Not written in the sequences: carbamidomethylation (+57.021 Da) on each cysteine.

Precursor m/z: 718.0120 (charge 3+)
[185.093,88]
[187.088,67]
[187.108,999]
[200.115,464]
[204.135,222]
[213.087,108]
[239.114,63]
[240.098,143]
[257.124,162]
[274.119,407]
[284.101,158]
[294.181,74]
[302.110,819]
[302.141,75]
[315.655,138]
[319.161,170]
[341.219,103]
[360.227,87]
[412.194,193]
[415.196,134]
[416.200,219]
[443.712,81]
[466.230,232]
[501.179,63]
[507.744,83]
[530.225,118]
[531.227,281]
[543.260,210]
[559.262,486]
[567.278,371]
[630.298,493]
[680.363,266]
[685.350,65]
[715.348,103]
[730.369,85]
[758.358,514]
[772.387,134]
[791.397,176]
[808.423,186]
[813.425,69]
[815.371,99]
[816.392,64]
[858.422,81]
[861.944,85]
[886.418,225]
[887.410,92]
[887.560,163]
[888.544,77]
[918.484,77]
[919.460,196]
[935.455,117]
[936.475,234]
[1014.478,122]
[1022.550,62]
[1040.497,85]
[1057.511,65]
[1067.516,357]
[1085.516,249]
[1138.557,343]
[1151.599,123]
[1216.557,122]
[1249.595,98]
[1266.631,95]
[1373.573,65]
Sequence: (carb)-RPDFAQQQAMQQLTFDGK (prob. 99%)
Calculated mass: 2151.0167 Da; Error: -1.2 ppm; Protein's organism: Homo sapiens; Observed mass: 2151.014 Da; Order not fixed by the main ion series: P2-D3, G17-K18
Peak labels:
187.108  y2-NH3+
758.358  b6+
630.298  b5+
559.262  b4+
200.115  b1+
567.278  y5+
1067.516  y9+
1138.557  y10+
680.363  y6+
1085.516  b9+
936.475  y8+
466.230  y4+
886.418  b7+
204.135  y2+
543.260  b9++
919.460  y8-NH3+
412.194  b3+
808.423  y7+
791.397  y7-NH3+
319.161  y3+
257.124  QQ internal
315.655  b5++
1216.557  b10+
1014.478  b8+
213.087  PD internal
1249.595  y11-NH3+
1266.631  y11+
185.093  PD-CO internal
730.369  a6+
507.744  b8++
443.712  b7++
858.422  a7+
1057.511  a9+

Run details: This sample is of Homo sapiens origin. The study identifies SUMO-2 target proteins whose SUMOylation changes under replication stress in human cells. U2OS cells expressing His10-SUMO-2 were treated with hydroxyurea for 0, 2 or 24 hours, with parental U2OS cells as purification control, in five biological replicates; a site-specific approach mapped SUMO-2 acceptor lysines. Proteins were proteolysed with trypsin. These are HCD spectra.